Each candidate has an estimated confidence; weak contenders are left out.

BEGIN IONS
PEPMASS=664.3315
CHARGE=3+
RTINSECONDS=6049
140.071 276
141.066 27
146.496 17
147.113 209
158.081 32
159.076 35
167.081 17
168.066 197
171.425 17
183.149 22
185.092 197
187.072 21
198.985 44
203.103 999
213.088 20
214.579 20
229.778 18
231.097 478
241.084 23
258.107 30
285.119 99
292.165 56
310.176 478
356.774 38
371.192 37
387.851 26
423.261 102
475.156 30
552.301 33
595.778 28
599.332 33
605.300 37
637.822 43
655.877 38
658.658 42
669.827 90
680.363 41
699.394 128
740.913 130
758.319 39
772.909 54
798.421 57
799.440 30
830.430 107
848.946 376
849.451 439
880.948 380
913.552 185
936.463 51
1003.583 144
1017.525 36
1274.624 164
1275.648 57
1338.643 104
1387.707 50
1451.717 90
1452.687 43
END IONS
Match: TETDM[Oxidation]SLH[Carbamidomethyl]PLLQEIYK - 0.90
Formula: C87H139N21O30S
Precursor mass error: +0.5 ppm
Bonds covered: 12 of 15
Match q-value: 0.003
Precursor neutral mass: 1989.973 Da
Stretches of unproven order: T1-E2, P9-L11
Annotation: 147.113 = y1+, 203.103 = a2+, 213.088 = b2-H2O+, 231.097 = b2+, 258.107 = int(QE), 292.165 = y2-H2O+, 310.176 = y2+, 371.192 = int(LQE), 423.261 = y3+, 552.301 = y4+, 599.332 = y9++, 655.877 = y10++, 658.658 = parent-NH3+++, 680.363 = y5+, 699.394 = y11++, 740.913 = y12-CH4SO++, 772.909 = y12++, 798.421 = y13-CH4SO++, 830.430 = y13++, 848.946 = y14-CH4SO++, 849.451 = y14-CH4SO++ 13C, 880.948 = y14++, 936.463 = y15-H2O++, 1003.583 = y8+

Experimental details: The sample originates from Homo sapiens. Recorded for this sample: strain: HEK293T. The peptides result from digestion with trypsin. Recorded on Q Exactive.